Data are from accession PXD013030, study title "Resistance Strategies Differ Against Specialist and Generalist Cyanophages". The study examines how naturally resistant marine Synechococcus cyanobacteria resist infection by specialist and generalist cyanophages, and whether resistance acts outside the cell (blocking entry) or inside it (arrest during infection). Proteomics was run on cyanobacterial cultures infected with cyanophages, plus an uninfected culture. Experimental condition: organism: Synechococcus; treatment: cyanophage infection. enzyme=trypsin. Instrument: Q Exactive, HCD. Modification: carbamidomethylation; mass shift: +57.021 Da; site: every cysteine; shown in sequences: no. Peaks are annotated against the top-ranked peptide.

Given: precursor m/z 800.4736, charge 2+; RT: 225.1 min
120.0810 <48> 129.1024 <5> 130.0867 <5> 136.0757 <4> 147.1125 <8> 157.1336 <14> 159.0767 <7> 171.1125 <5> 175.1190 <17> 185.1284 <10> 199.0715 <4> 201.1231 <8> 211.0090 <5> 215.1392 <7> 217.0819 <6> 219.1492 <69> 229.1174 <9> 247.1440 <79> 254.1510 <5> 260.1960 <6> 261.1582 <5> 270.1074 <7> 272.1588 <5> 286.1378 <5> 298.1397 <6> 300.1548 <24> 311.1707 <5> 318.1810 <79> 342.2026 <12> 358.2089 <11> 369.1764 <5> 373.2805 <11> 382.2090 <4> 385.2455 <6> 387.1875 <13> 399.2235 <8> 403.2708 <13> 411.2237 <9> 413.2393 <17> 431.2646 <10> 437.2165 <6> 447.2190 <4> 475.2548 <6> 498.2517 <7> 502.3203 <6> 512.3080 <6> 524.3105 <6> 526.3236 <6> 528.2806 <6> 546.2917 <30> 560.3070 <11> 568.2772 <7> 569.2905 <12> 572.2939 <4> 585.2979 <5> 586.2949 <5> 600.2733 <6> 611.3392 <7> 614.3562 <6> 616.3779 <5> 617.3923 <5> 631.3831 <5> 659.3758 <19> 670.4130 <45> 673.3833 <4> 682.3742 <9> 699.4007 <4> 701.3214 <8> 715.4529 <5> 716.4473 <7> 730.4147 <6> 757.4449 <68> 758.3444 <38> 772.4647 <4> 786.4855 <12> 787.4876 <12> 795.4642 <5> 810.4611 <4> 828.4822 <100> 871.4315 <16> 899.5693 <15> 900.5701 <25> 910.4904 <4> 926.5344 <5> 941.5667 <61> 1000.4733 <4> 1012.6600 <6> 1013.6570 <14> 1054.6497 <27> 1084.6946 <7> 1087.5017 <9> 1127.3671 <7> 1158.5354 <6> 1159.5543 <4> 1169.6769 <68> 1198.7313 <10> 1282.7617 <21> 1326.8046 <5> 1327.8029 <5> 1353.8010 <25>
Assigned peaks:
m/z 120.0810: imm(F)
m/z 129.1024: y1-H2O
m/z 130.0867: y1-NH3
m/z 147.1125: y1
m/z 157.1336: AI-CO internal
m/z 159.0767: AS internal
m/z 171.1125: VA internal
m/z 185.1284: AI internal
m/z 201.1231: ID-CO internal
m/z 219.1492: a2
m/z 229.1174: ID internal
m/z 247.1440: b2
m/z 254.1510: LAS-H2O internal
m/z 260.1960: y2
m/z 272.1588: LAS internal
m/z 298.1397: PAE internal
m/z 300.1548: AID internal
m/z 318.1810: b3
m/z 342.2026: IDL internal
m/z 373.2805: y3
m/z 385.2455: LLAS internal
m/z 399.2235: VAID internal
m/z 403.2708: a4
m/z 411.2237: PAEL internal
m/z 413.2393: AIDL internal
m/z 431.2646: b4
m/z 502.3203: y4
m/z 524.3105: PAELL internal
m/z 528.2806: b5-H2O
m/z 546.2917: b5
m/z 631.3831: a6
m/z 659.3758: b6
m/z 670.4130: y6
m/z 757.4449: y7
m/z 772.4647: b7
m/z 828.4822: y8
m/z 941.5667: y9
m/z 1054.6497: y10
m/z 1169.6769: y11
m/z 1282.7617: y12
m/z 1353.8010: y13
Candidate sequences:
1. FVAIDLLASPAELLK, 0.99
Theoretical neutral mass: 1598.9283 Da
Explained intensity: 68%
Precursor neutral mass: 1598.933 Da